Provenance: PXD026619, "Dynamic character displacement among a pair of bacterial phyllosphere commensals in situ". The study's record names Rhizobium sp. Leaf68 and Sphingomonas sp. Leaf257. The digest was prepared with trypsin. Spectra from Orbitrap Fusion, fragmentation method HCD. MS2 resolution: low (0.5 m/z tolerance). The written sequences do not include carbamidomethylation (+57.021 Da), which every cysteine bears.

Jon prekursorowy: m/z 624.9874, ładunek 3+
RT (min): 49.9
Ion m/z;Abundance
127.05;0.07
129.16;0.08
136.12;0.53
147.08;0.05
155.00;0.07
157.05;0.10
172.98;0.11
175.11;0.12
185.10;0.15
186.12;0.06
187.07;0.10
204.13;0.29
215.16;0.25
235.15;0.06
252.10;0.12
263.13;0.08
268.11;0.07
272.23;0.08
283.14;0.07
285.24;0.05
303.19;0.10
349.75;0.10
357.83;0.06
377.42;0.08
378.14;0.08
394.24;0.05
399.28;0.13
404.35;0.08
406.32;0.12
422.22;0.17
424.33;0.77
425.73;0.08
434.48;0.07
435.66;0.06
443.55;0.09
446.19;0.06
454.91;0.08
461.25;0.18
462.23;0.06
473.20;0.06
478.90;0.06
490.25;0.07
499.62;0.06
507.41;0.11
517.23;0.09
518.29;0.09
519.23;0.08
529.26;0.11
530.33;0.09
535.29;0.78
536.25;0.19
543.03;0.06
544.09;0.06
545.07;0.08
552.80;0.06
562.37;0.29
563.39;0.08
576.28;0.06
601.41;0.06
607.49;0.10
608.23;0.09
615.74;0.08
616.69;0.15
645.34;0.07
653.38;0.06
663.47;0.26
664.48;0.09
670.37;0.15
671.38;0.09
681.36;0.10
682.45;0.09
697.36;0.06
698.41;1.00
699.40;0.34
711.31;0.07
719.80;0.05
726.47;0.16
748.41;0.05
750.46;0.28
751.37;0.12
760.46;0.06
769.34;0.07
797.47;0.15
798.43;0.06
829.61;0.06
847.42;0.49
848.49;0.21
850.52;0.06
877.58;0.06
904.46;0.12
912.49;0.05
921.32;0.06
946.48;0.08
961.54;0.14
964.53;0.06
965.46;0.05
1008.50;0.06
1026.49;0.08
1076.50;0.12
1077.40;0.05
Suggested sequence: HNGLLYVDGGPSTTGTVGK, almost certain
Mods: none
Elemental formula: C81H129N23O28
Monoisotopic mass: 1871.9377 Da
Explained intensity: 63%
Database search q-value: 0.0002
Neutral mass: 1871.940 Da
Ions assigned: 147.08 y1, 204.13 y2, 303.19 y3, 404.35 y4, 461.25 y5, 562.37 y6, 663.47 y7, 750.46 y8, 847.42 y9, 424.33 y9++, 904.46 y10, 961.54 y11, 1076.50 y12, 252.10 b2, 422.22 b4, 535.29 b5, 698.41 b6, 349.75 b6++, 797.47 b7, 399.28 b7++, 912.49 b8, 1026.49 b10, 129.16 y1-H2O, 285.24 y3-H2O, 645.34 y7-H2O, 235.15 b2-NH3, 681.36 b6-NH3, 1008.50 b10-H2O, 394.24 a4, 726.47 y15++ or b15-H2O++, 136.12 Imm-Y, 462.23 y5 13C, 536.25 b5 13C, 563.39 y6 13C, 664.48 y7 13C, 699.40 b6 13C, 751.37 y8 13C, 798.43 b7 13C, 848.49 y9 13C, 1077.40 y12 13C